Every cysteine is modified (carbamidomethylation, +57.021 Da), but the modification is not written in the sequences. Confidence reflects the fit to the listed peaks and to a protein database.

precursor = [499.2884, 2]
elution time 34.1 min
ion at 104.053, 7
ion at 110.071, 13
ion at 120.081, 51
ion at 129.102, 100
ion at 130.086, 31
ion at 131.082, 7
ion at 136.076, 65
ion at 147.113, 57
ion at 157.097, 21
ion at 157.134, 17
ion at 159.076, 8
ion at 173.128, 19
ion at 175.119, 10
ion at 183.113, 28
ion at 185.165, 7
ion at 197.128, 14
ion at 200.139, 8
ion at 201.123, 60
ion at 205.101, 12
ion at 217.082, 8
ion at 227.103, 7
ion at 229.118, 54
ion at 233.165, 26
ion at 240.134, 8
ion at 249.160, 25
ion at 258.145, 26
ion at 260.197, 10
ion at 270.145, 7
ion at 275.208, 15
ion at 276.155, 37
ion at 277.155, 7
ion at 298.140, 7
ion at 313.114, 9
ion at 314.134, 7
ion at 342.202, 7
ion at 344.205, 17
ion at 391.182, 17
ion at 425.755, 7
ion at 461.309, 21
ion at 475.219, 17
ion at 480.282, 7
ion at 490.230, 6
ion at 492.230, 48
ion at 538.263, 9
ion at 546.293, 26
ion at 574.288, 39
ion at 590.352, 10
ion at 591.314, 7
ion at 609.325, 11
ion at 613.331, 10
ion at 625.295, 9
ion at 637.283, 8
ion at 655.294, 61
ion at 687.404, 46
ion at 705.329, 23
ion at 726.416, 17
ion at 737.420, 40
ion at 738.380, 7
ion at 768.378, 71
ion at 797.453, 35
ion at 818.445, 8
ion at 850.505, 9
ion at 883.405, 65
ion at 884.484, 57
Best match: FLKEYGIK, very high, 99%
Formula: C49H76N10O12
Monoisotopic mass: 996.5644 Da
Explained intensity: 28%
Cleavages seen: 6 of 7
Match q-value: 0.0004
Peak labels:
ion at 104.053, 7 "?"
ion at 110.071, 13 "?"
ion at 120.081, 51 "F immonium"
ion at 129.102, 100 "y1-H2O+"
ion at 130.086, 31 "y1-NH3+"
ion at 131.082, 7 "?"
ion at 136.076, 65 "Y immonium"
ion at 147.113, 57 "y1+"
ion at 157.097, 21 "?"
ion at 157.134, 17 "?"
ion at 159.076, 8 "?"
ion at 173.128, 19 "?"
ion at 175.119, 10 "?"
ion at 183.113, 28 "?"
ion at 185.165, 7 "?"
ion at 197.128, 14 "?"
ion at 200.139, 8 "?"
ion at 201.123, 60 "?"
ion at 205.101, 12 "?"
ion at 217.082, 8 "?"
ion at 227.103, 7 "?"
ion at 229.118, 54 "?"
ion at 233.165, 26 "a2+"
ion at 240.134, 8 "?"
ion at 249.160, 25 "?"
ion at 258.145, 26 "?"
ion at 260.197, 10 "y2+"
ion at 270.145, 7 "?"
ion at 275.208, 15 "?"
ion at 276.155, 37 "?"
ion at 277.155, 7 "?"
ion at 298.140, 7 "?"
ion at 313.114, 9 "?"
ion at 314.134, 7 "?"
ion at 342.202, 7 "?"
ion at 344.205, 17 "?"
ion at 391.182, 17 "?"
ion at 425.755, 7 "y7++"
ion at 461.309, 21 "?"
ion at 475.219, 17 "?"
ion at 480.282, 7 "y4+"
ion at 490.230, 6 "?"
ion at 492.230, 48 "?"
ion at 538.263, 9 "?"
ion at 546.293, 26 "?"
ion at 574.288, 39 "?"
ion at 590.352, 10 "?"
ion at 591.314, 7 "y5-H2O+"
ion at 609.325, 11 "y5+"
ion at 613.331, 10 "?"
ion at 625.295, 9 "?"
ion at 637.283, 8 "?"
ion at 655.294, 61 "?"
ion at 687.404, 46 "?"
ion at 705.329, 23 "?"
ion at 726.416, 17 "?"
ion at 737.420, 40 "y6+"
ion at 738.380, 7 "b6+"
ion at 768.378, 71 "?"
ion at 797.453, 35 "?"
ion at 818.445, 8 "?"
ion at 850.505, 9 "y7+"
ion at 883.405, 65 "?"
ion at 884.484, 57 "?"
Probable second peptide in the scan: LDLYTDEK [z=2] - b2+ 229.12, y2+ 276.16, b3+ 342.20, y3+ 391.18, y4+ 492.23, y5+ 655.29, y6+ 768.38, y7+ 883.41

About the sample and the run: The study's record names Sulfurospirillum multivorans and Sulfurospirillum cavolei NBRC 109482. The sample: material: cells; extract: crude extract, short SDS gel cleanup. The protein sample was treated with trypsin for digestion. MS/MS on Orbitrap Fusion, fragmentation by HCD.